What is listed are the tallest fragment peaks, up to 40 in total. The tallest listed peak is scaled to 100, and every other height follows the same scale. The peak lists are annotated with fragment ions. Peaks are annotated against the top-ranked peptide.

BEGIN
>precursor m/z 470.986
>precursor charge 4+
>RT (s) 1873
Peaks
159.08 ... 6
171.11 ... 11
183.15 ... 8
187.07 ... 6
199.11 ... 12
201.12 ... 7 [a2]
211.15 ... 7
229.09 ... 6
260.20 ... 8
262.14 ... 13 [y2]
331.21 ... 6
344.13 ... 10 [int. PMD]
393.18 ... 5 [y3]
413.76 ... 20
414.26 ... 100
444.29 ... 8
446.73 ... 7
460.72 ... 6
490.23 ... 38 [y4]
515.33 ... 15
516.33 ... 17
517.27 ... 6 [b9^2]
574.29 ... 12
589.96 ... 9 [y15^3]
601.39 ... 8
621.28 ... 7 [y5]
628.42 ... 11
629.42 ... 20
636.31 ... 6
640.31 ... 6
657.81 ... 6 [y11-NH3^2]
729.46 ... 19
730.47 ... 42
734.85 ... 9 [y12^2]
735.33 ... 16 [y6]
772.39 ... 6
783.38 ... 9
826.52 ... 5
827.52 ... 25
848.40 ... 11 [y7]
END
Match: IDAIHQAFHLNMPMDK
Reliability: 99%
Other possibilities: none close
Elemental formula: C83H129N23O23S2
Explained intensity: 25%
Bonds covered: 8 of 15
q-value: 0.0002
Neutral mass: 1879.915 Da
Order not fixed by the main ion series: D2-I4, H5-H9, D15-K16
Likely also present: IPTLAIGVR/2 at m/z 470.31, with b2 211.15, y3 331.21, y5 515.33, y6 628.42, y7 729.46, y8 826.52

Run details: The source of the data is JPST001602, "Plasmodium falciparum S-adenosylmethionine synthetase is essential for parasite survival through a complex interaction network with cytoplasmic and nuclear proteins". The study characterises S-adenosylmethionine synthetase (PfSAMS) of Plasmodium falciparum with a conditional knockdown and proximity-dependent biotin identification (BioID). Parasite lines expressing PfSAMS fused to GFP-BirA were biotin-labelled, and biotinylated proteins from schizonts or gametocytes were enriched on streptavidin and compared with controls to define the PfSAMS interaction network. Conditions of this sample: organism: Plasmodium falciparum; strain: NF54; extract: streptavidin pull-down of biotinylated proteins; method: nanoLC-MS/MS Orbitrap Exploris 480 DDA positive mode. Digested with trypsin. The fragmentation method was HCD.